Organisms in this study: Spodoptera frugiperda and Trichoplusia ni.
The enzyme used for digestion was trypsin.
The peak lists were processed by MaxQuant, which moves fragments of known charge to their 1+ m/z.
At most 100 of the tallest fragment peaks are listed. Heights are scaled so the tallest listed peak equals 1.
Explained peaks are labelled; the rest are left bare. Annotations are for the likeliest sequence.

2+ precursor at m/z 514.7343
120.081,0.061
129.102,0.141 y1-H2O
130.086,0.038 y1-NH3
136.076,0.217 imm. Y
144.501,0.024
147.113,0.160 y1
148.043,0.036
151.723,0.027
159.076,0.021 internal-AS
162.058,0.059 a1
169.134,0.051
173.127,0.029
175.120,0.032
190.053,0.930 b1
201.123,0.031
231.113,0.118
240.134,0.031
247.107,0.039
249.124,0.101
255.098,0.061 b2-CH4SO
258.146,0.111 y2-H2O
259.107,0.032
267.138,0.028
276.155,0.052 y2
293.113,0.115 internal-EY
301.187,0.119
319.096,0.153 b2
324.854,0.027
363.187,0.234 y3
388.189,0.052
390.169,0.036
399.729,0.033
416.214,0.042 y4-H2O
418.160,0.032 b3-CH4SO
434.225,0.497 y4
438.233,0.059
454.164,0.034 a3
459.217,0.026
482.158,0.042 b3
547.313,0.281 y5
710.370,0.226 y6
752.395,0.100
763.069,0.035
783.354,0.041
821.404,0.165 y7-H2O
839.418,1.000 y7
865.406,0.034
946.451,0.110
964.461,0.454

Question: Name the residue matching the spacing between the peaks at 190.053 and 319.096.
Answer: A difference of 129.043 is observed; it matches glutamate (E), residue mass 129.043.

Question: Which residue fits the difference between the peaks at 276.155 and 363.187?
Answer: The peaks are 87.032 apart, matching serine (S) with residue mass 87.032.

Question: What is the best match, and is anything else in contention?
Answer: (+42.01)-M(+15.99)EYIASEK
Conf.: 99%